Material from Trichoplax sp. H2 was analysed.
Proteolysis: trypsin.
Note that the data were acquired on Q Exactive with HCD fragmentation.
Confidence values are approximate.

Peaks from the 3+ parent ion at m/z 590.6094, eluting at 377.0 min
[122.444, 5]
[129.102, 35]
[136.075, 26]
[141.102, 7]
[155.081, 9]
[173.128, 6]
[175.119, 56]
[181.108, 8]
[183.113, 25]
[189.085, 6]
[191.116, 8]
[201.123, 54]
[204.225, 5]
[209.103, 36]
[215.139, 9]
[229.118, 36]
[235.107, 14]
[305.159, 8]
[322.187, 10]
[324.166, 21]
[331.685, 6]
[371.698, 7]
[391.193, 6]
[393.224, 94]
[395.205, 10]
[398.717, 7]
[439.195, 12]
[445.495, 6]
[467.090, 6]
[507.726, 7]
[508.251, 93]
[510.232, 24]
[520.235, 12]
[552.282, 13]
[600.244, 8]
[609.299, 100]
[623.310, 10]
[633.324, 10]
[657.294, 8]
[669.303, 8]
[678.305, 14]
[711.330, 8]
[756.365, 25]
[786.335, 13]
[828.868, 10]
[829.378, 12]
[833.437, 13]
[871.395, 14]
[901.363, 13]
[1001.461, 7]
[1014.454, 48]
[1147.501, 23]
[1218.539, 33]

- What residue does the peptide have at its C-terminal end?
  Arginine, R.

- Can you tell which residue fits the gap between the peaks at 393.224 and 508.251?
  It works out to 115.027, which fits aspartate (D) (residue mass 115.027).

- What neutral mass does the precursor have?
  Result 1768.806 Da; calc: (m/z − 1.00728) × 3.

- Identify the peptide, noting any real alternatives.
  IDSVHAFEDFTDAFR
ID confidence: very high

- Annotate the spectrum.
  y1 at 175.119; y2 at 322.187; y3 at 393.224; y4 at 508.251; y5 at 609.299; y6 at 756.365; y7 at 871.395; y9 at 1147.501; y10 at 1218.539; y11++ at 678.305; y14++ at 828.868; b2 at 229.118; b5 at 552.282; b6 at 623.310; b9 at 1014.454; b9++ at 507.726; y2-NH3 at 305.159; y11-H2O++ at 669.303; a2 at 201.123; internal HA-CO at 181.108; internal HA at 209.103; internal SVH at 324.166; internal SVHA at 395.205; internal DSVH at 439.195; y14++ M+1 at 829.378

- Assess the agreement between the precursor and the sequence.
  Referenced to the computed m/z of 590.6092, the error is +0.4 ppm.

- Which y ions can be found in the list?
  y1, y2, y3, y4, y5, y6, y7, y9, y10, y11 and y14.